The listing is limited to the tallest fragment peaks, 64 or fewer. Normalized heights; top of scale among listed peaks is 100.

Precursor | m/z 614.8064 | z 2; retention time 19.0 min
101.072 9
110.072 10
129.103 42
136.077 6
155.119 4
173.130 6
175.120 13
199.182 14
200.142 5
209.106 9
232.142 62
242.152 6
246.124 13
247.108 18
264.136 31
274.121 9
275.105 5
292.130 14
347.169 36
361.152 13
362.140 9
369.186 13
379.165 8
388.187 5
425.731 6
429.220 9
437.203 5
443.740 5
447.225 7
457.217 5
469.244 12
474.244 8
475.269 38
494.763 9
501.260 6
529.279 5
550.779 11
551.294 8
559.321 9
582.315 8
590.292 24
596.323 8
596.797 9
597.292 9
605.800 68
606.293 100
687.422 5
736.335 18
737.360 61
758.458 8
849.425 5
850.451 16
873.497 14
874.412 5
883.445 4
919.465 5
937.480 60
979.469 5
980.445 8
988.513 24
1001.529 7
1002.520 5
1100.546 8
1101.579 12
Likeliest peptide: QYSIFDKN[Deamidated]GR
Match probability: 99%
Mods: deamidation on N8
Formula: C54H81N15O18
Calculated monoisotopic mass: 1227.5884 Da
Mass error: +8.0 ppm
Bonds covered: 9 of 9
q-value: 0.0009
Source protein: Glycosyl transferase family 2 (C3Y92_01680, A0A4P6HLS6)
Residues the ladder does not order: none
Identified fragments:
  175.120 y(1)
  232.142 y(2)
  347.169 y(3)
  475.269 y(4)
  590.292 y(5)
  737.360 y(6)
  369.186 y(6)^2
  850.451 y(7)
  425.731 y(7)^2
  937.480 y(8)
  469.244 y(8)^2
  1100.546 y(9)
  550.779 y(9)^2
  292.130 b(2)
  379.165 b(3)
  919.465 y(8)-H2O
  274.121 b(2)-H2O
  275.105 b(2)-NH3
  361.152 b(3)-H2O
  362.140 b(3)-NH3
  474.244 b(4)-H2O
  736.335 b(6)-H2O
  979.469 b(8)-H2O
  980.445 b(8)-NH3
  101.072 a(1)
  264.136 a(2)
  605.800 parent-H2O^2
  606.293 parent-NH3^2
  136.077 imm(Y)

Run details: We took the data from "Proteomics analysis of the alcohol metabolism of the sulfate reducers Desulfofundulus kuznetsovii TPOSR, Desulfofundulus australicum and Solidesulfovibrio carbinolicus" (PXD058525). Sample details: material: cells; genotype: wild type; treatment: electron donor: ethanol; dose: 20 mM; medium: sulfate basal medium with cobalt and vitamin B12; time: mid-exponential phase. Proteins were proteolysed with trypsin. How were the spectra acquired? On Orbitrap Exploris 480, using HCD.